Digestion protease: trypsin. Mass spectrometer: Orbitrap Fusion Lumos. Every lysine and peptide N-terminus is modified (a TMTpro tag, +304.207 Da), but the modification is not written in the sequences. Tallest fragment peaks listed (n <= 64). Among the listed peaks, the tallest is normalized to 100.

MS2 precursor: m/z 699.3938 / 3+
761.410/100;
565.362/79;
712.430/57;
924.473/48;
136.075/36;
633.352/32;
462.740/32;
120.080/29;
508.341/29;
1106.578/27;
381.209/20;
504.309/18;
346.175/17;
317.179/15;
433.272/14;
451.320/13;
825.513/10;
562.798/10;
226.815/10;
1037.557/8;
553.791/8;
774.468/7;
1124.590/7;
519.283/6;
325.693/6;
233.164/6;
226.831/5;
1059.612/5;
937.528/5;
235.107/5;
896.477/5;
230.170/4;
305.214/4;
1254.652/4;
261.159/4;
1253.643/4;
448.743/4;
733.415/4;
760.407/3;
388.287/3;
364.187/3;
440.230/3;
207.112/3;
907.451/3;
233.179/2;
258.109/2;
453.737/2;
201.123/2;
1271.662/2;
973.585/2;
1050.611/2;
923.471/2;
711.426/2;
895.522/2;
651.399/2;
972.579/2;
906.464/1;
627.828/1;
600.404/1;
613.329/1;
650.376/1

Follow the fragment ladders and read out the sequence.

Converting the precursor at m/z 699.3938 (3+) to neutral mass gives 2095.160 Da.

Starting from water plus a proton (19.018), the y series reads from the C-terminus:
y1 451.320: +432.302 = K(+304.21)
y2 508.341: +57.021 = G
y3 565.362: +57.021 = G
y4 712.430: +147.068 = F
y5 825.513: +113.083 = L/I
y6 972.579: +147.066 = F
y7 1059.612: +87.033 = S
Difference between MH+ and the last y ion: 1036.55 = a gap, not read here

b fragments, read from the N-terminus, starting with one proton (1.007):
b1 433.272: +432.265 = Q with the terminal +304.21
b2 504.309: +71.037 = A
b3 633.352: +129.043 = E
b4 761.410: +128.058 = Q
b5 924.473: +163.063 = Y
b6 1037.557: +113.084 = L/I
b7 1124.590: +87.033 = S
b8 1271.662: +147.072 = F

The matched sequence, QAEQYISFLFGGK, has a theoretical mass of 2095.160 Da. The ladders do not distinguish L from I.

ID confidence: firm, 99%
Peaks accounted for: 120.080 is imm. F, 136.075 is imm. Y, 201.123 is int IS, 207.112 is int SF-28, 233.164 is int FL-28, 235.107 is int SF, 258.109 is int EQ, 261.159 is int FL, 305.214 is whole tag, 346.175 is int YIS-18, 364.187 is int YIS, 433.272 is b1, 451.320 is y1, 504.309 is b2, 508.341 is y2, 565.362 is y3, 633.352 is b3, 712.430 is y4, 733.415 is a4, 761.410 is b4, 825.513 is y5, 896.477 is a5, 906.464 is b5-18, 907.451 is b5-17, 924.473 is b5, 972.579 is y6, 973.585 is y6 M+1, 1037.557 is b6, 1059.612 is y7, 1106.578 is b7-18, 1124.590 is b7, 1253.643 is b8-18, 1254.652 is b8-18 M+1, 1271.662 is b8
Probable co-eluting peptide: LGALDYLFVSSKPFAEK, 4+, precursor 700.16. Ions: 651.399 is y3, 774.468 is b5, 895.522 is y5, 937.528 is b6, 1050.611 is b7